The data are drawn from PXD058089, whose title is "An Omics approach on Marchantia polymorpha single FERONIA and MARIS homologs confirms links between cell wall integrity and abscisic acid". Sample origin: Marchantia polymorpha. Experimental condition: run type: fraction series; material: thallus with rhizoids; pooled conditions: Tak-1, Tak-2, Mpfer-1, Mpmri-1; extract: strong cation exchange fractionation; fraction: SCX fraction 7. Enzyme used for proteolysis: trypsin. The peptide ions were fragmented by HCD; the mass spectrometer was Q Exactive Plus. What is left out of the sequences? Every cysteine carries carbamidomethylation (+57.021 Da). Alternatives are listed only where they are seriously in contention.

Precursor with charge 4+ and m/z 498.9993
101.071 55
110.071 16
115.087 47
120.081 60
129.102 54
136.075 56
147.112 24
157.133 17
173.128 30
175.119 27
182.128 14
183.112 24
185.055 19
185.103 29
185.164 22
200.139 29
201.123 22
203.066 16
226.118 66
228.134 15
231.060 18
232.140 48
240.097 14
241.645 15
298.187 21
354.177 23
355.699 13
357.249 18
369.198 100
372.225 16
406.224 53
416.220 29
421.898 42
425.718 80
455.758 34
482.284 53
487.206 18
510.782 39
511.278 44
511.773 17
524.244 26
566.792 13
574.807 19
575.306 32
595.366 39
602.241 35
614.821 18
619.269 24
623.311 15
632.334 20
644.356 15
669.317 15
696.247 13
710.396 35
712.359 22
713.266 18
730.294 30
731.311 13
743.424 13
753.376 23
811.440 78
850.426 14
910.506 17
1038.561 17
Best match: DDKQDQPQQVTDLLHGR
How sure: near certain
Calculated monoisotopic mass: 1991.9661 Da
Share of listed intensity explained: 62%
Backbone bonds with an ion: 12 of 16
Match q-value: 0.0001
Fragment matches: 101.071 (Imm-Q), 110.071 (Imm-H), 173.128 (int. VT-CO), 175.119 (y1), 183.112 (int. VT-H2O), 185.103 (y3²⁺), 200.139 (int. QV-CO), 201.123 (int. VT), 203.066 (a2), 226.118 (int. QP), 228.134 (int. QV), 231.060 (b2), 232.140 (y2), 241.645 (y4²⁺), 298.187 (y5²⁺), 354.177 (int. QPQ), 355.699 (y6²⁺), 369.198 (y3), 406.224 (y7²⁺), 421.898 (y11³⁺), 455.758 (y8²⁺), 482.284 (y4), 510.782 (y9-H2O²⁺), 511.278 (y9-NH3²⁺), 574.807 (y10-H2O²⁺), 575.306 (y10-NH3²⁺), 595.366 (y5), 602.241 (b5), 632.334 (y11²⁺), 669.317 (int. PQQVTD), 710.396 (y6), 713.266 (b6-NH3), 730.294 (b6), 811.440 (y7), 910.506 (y8), 1038.561 (y9)
Likely interfering peptide: DHTGIVQVATDPIK (3+), giving 147.112 (y1), 357.249 (y3), 524.244 (b5), 623.311 (b6), 644.356 (y6), 743.424 (y7)